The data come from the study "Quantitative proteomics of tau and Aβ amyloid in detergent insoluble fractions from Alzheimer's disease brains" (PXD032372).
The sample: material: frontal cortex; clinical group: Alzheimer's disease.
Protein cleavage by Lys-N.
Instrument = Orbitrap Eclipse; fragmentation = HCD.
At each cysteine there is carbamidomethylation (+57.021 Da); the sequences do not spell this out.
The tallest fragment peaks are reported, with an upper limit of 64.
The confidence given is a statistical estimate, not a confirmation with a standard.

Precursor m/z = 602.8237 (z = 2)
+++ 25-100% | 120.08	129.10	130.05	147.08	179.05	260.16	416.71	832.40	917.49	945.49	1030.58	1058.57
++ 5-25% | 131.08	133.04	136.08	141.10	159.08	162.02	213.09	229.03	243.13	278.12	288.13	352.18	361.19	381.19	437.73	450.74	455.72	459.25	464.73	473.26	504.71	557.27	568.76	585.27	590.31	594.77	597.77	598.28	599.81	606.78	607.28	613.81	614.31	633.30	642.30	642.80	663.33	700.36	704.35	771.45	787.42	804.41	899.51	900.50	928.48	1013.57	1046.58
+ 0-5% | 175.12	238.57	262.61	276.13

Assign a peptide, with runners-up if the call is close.
1. ASFQRNQLLQ, near certain, 99%

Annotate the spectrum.
147.08 (y1) | 945.49 (b8) | 917.49 (a8) | 832.40 (b7) | 130.05 (y1-NH3) | 1058.57 (b9) | 1030.58 (a9) | 120.08 (imm(F)) | 260.16 (y2) | 416.71 (b7(2+)) | 804.41 (a7) | 771.45 (y6) | 704.35 (b6) | 464.73 (b8-NH3(2+)) | 899.51 (y7) | 243.13 (y2-NH3) | 1046.58 (y8) | 159.08 (b2) | 473.26 (b8(2+)) | 131.08 (a2) | 288.13 (b3-H2O) | 590.31 (b5) | 276.13 (int. FQ)

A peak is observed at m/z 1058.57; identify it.
The peak at m/z 1058.57 belongs to b9, i.e. the first 9 residues (ASFQRNQLL), charge 1+.

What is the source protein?
Secretogranin-2 (SCG2, P13521), residues 28 to 37.

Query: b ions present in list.
b2, b5, b6, b7, b8 and b9.

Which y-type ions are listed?
y1, y2, y6, y7 and y8.